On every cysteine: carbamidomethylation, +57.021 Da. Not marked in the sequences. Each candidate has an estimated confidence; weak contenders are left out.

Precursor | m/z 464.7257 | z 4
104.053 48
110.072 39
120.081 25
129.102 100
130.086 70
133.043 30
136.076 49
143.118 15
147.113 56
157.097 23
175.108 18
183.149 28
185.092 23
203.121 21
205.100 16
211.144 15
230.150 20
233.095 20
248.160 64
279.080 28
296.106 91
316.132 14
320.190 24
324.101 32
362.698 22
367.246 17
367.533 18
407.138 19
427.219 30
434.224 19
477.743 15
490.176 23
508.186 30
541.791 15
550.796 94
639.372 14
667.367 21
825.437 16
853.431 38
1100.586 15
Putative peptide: CYTTMVPLRYHGETK
How sure: 0.90
Runners-up: none
PTMs: only the fixed ones
Calculated mass: 1854.8757 Da
Precursor mass error: -1.1 ppm
Matched intensity: 73%
Bond coverage: 5 of 14
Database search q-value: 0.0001
Taxon: Mus musculus
Observed mass: 1854.874 Da
Marked peaks:
104.053: imm M
110.072: imm H
129.102: y1-H2O+
130.086: y1-NH3+
133.043: a1+
136.076: imm Y
147.113: y1+
183.149: PL-CO internal
205.100: TM-CO internal
211.144: PL internal
230.150: y2-H2O+
233.095: TM internal
248.160: y2+
296.106: a2+
324.101: b2+
367.246: PLR internal
367.533: y9+++
407.138: b3-H2O+
434.224: y4+
508.186: b4-H2O+
541.791: y9-H2O++
550.796: y9++
667.367: PLRYH internal
1100.586: y9+

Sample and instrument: The sample derives from Mus musculus. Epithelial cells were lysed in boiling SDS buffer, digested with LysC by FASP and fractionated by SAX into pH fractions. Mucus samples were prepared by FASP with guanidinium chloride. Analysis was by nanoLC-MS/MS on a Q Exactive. Recorded for this sample: fraction: SAX fraction pH 11. Note that fragmentation was by HCD.